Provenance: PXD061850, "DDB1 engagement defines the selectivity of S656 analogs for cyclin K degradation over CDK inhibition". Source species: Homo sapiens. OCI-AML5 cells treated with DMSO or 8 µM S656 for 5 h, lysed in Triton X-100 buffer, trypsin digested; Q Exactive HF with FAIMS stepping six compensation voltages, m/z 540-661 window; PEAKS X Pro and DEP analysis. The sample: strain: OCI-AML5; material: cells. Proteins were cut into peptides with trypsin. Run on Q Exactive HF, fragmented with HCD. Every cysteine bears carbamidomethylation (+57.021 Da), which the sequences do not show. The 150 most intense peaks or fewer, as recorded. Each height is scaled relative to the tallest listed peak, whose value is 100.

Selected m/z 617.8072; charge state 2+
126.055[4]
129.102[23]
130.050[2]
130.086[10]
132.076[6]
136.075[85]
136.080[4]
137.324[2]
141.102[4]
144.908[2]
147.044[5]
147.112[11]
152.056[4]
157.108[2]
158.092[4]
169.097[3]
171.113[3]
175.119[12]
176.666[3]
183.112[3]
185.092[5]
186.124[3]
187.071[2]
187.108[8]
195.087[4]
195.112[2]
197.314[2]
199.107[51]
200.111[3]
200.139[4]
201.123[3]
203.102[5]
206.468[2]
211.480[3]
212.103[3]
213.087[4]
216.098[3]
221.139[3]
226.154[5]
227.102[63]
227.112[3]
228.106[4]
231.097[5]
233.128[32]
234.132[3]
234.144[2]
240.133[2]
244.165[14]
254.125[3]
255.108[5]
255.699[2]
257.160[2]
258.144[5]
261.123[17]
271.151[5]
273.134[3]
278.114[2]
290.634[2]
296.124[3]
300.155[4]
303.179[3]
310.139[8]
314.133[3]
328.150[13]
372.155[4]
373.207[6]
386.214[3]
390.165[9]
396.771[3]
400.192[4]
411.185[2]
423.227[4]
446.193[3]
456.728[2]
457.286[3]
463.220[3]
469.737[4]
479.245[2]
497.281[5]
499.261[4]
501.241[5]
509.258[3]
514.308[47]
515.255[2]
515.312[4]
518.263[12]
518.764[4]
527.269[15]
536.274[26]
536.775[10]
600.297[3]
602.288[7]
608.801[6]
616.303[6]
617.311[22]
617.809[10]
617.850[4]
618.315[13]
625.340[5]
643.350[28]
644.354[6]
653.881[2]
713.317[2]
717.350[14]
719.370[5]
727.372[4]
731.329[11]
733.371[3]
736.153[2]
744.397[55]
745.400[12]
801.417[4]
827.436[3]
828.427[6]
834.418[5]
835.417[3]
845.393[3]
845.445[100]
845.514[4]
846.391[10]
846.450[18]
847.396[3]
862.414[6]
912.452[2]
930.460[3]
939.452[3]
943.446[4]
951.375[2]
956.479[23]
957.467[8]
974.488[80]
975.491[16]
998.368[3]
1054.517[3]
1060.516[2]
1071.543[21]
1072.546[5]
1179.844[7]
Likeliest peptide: YPETTEGGRPK [high, 99%]
Error: +0.7 ppm | Cleavages seen: 9 of 10 | Organism: Homo sapiens | Neutral mass: 1233.600 Da
Annotated peaks: 845.445 = y8; 136.075 = Y immonium; 974.488 = y9; 227.102 = internal PE; 744.397 = y7; 199.107 = internal PE-CO; 514.308 = y5; 233.128 = a2; 643.350 = y6; 536.274 = y10 2+; 956.479 = y9-H2O; 129.102 = y1-H2O; 1071.543 = y10; 846.450 = y8 iso1; 261.123 = b2; 975.491 = y9 iso1; 527.269 = y10-H2O 2+; 244.165 = y2; 618.315 = precursor 2+ iso1; 328.150 = internal PET; 745.400 = y7 iso1; 147.112 = y1; 130.086 = y1-NH3; 536.775 = y10 2+ iso1; 617.809 = precursor 2+; 390.165 = b3; 957.467 = y9-NH3; 310.139 = internal PET-H2O; 828.427 = y8-NH3; 608.801 = precursor-H2O 2+; 644.354 = y6 iso1; 231.097 = internal ET; 497.281 = y5-NH3; 203.102 = internal TT; 185.092 = internal TT-H2O; 271.151 = internal GGR; 625.340 = y6-H2O; 226.154 = y2-H2O; 1072.546 = y10 iso1; 515.312 = y5 iso1; 727.372 = y7-NH3; 213.087 = internal ET-H2O; 372.155 = b3-H2O; 400.192 = internal EGGR; 228.106 = internal PE iso1; 423.227 = y8 2+; 1054.517 = y10-NH3; 827.436 = y8-H2O; 234.132 = a2 iso1; 200.111 = internal PE-CO iso1; 457.286 = y4; 187.071 = internal EG